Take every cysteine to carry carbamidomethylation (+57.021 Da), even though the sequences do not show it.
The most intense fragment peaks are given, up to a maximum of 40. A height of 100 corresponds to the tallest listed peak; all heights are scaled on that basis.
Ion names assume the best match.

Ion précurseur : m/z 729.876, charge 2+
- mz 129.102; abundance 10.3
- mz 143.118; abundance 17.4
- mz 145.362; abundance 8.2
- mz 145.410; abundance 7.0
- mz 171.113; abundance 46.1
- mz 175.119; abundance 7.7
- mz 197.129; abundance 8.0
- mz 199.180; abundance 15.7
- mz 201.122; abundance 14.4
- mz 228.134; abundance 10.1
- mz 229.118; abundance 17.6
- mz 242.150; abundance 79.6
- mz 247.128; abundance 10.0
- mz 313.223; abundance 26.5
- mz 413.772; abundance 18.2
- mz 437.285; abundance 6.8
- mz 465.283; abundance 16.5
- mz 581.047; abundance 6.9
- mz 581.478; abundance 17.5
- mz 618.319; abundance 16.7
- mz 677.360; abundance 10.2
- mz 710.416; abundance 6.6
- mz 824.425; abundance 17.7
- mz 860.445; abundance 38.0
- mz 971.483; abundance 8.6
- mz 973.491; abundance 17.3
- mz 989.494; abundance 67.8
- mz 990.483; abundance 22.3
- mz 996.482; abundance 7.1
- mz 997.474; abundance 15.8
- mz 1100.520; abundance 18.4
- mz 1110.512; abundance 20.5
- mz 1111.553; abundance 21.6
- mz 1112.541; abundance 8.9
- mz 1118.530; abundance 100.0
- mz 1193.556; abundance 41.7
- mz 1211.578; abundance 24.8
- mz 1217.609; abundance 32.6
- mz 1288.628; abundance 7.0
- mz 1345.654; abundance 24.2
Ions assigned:
- 618.319: y5+
- 860.445: y7+
- 989.494: y8+
- 1118.530: y9+
- 1217.609: y10+
- 1288.628: y11+
- 1345.654: y12+
- 171.113: b2+
- 242.150: b3+
- 1111.553: b10+
- 971.483: y8-H2O+
- 1100.520: y9-H2O+
- 143.118: a2+
- 201.122: int(VT)
- 228.134: int(LN)
- 229.118: int(VE)
Best candidate: IGAVEEELNRVTE
Probability: 99%
Alternative assignments: -
Molecular formula: C61H103N17O24
Theoretical neutral mass: 1457.7362 Da
Bond coverage: 8 of 12
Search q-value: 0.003
Organism: Homo sapiens
Observed mass: 1457.737 Da
Termini: one end was not made by the enzyme
Stretches of unproven order: E7-L8, N9-R10, V11-E13

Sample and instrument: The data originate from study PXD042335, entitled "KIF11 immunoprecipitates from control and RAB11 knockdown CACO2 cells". Sample origin: Homo sapiens. Sample details: strain: Caco2; material: cell lysate immunoprecipitate; genotype: control; treatment: anti-KIF11 immunoprecipitation. Cleaved with trypsin. Tandem mass spectra were obtained on Q Exactive HF by means of HCD fragmentation.